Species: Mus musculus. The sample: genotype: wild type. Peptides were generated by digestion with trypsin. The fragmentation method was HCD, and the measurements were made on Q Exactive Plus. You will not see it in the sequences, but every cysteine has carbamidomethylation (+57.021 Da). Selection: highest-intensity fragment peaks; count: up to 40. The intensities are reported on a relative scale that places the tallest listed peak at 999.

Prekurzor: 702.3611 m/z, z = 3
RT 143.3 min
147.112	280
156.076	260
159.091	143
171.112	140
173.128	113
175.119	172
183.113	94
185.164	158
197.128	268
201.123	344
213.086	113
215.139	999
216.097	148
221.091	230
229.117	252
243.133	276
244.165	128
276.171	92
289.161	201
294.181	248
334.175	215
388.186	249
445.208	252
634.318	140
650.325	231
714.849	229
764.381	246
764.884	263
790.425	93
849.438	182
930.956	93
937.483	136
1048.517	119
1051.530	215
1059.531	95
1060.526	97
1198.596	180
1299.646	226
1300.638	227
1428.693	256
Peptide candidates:
1. GFFLLVEGGRIDHGHHEGK 0.60
Neutral mass: 2104.061 Da
Matched peaks: y1 147.112, y12(2+) 650.325, y13(2+) 714.849, y14(2+) 764.381, y14(2+) iso1 764.884, y12 1299.646, y12 iso1 1300.638, y13 1428.693